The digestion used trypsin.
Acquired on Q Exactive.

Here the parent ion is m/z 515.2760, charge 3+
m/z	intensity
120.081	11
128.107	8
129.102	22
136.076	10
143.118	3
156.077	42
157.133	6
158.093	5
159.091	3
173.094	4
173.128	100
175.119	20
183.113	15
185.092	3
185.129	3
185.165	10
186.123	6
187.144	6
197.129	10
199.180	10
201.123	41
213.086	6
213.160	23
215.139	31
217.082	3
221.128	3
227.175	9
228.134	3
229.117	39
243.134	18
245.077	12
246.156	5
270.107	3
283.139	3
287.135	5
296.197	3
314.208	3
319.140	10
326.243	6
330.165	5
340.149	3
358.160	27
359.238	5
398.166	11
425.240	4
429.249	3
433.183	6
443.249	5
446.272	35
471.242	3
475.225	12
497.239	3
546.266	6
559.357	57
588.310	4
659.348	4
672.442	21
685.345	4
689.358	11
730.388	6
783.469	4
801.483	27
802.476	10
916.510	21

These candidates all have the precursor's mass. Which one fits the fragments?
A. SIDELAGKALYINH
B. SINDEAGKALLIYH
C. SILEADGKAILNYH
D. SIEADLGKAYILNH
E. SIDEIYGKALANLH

SILEADGKAILNYH, candidate C.

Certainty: 0.99
Ions assigned:
  173.128 a2
  156.077 y1
  201.123 b2
  183.113 b2-H2O
  136.076 imm. Y
  319.140 y2
  546.266 y4
  730.388 y6
  433.183 y3
  443.249 b4
  425.240 b4-H2O
  659.348 y5
  296.197 b3-H2O
  314.208 b3